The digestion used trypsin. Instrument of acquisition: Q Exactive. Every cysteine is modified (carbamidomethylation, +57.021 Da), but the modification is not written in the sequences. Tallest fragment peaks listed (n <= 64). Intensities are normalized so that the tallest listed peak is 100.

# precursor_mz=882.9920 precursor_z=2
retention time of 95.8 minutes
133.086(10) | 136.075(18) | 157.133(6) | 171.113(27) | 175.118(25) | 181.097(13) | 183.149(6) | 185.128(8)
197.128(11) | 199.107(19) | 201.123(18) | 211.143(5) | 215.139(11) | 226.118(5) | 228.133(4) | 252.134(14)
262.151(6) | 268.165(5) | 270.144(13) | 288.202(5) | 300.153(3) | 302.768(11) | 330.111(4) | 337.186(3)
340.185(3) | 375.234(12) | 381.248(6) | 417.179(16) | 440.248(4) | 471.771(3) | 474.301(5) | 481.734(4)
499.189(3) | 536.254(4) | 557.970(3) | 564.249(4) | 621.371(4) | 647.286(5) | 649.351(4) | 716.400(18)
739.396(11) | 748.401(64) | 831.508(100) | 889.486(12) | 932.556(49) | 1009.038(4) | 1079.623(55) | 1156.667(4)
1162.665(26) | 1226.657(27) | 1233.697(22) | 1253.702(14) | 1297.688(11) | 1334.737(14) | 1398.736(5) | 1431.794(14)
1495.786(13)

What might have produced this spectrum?
LGVPTAM(+15.99)FTPLFVISR
Est. probability: 0.99
Also possible: none found

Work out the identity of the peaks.
175.118 y(1); 262.151 y(2); 375.234 y(3); 474.301 y(4); 621.371 y(5); 831.508 y(7); 932.556 y(8); 1079.623 y(9); 1226.657 y(10); 1297.688 y(11); 649.351 y(11)^2; 1398.736 y(12); 1495.786 y(13); 748.401 y(13)^2; 171.113 b(2); 1162.665 y(10)-CH4SO; 1233.697 y(11)-CH4SO; 1334.737 y(12)-CH4SO; 1431.794 y(13)-CH4SO; 716.400 y(13)-CH4SO^2; 739.396 y(13)-H2O^2; 181.097 internal-PT-H2O; 183.149 internal-PL-CO; 197.128 internal-VP; 199.107 internal-PT; 201.123 internal-IS; 211.143 internal-PL; 252.134 internal-PTA-H2O; 270.144 internal-PTA; 417.179 internal-PTAM(+15.99); 564.249 internal-PTAM(+15.99)F

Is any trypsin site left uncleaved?
No missed sites.

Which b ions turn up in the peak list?
b2.